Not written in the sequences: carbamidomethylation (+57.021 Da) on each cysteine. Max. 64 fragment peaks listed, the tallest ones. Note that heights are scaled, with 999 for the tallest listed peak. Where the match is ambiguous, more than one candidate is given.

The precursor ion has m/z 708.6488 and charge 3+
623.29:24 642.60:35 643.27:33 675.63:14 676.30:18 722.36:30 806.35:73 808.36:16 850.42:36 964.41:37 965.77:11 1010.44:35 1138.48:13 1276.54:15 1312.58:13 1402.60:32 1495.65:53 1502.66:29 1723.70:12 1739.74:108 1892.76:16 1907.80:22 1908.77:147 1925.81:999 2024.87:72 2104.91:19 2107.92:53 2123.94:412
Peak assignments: y5 (623.29), y6 (722.36), y7 (850.42), y8 (1010.44), y9 (1138.48), y12 (1495.65), y14 (1739.74), y15 (1925.81), y15+++ (642.60), y16 (2024.87), y16+++ (675.63), b11 (1402.60), b13++ (808.36), y15-H2O (1907.80), y15-NH3 (1908.77), p (2123.94)
Suggested sequence: VVWEDDKNQCQVNNGYR
How sure: 99%
Other candidates: none in contention
Mods: only the fixed ones | Molecular formula: C89H134N28O31S | Calculated monoisotopic mass: 2122.9491 Da | Explained intensity: 86% | Bond coverage: 10 of 16 | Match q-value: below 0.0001 | Species: Periconia digitata | Measured neutral mass: 2122.925 Da

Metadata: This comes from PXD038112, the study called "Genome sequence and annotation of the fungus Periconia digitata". This one is from Periconia digitata. Sample details: strain: Y3 (CNCM I-4278); material: mycelium. The proteins were cleaved with trypsin. MS/MS acquired on timsTOF Pro.